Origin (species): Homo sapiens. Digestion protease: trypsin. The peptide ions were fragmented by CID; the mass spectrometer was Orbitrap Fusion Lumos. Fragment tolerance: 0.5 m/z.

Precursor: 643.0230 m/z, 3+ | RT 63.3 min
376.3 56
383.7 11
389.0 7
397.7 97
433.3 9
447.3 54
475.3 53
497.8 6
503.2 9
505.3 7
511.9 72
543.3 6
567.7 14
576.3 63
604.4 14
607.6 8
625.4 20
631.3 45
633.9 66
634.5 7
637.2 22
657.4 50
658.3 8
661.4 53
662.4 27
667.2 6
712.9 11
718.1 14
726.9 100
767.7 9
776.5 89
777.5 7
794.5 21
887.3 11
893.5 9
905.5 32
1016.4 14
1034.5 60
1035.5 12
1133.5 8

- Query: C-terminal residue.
  Lysine (K).

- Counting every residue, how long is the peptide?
  The peptide has 13 residues.

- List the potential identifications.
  {"(tmt)-LSLNHVEEDGEVK(tmt)": "99%"}

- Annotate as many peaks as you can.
  * 726.9 = b(11) 2+
* 397.7 = b(5) 2+
* 776.5 = y(5)
* 511.9 = b(7) 2+
* 633.9 = b(9) 2+
* 576.3 = b(8) 2+
* 1034.5 = y(7)
* 376.3 = y(1)
* 447.3 = b(6) 2+
* 661.4 = y(4)
* 475.3 = y(2)
* 657.4 = b(4)
* 905.5 = y(6)
* 637.2 = precursor-H2O 3+
* 794.5 = b(5)
* 604.4 = y(3)
* 718.1 = b(11)-H2O 2+
* 1035.5 = y(7) iso1
* 893.5 = b(6)
* 503.2 = b(7)-NH3 2+ or b(7)-H2O 2+
* 1133.5 = y(8)
* 658.3 = b(4) iso1
* 543.3 = b(3)

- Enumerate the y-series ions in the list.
  y1, y2, y3, y4, y5, y6, y7 and y8.

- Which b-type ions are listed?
  b3, b4, b5, b6, b7, b8, b9 and b11.

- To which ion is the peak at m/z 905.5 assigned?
  m/z 905.5: y(6), the last 6 residues (EDGEVK), charge 1+.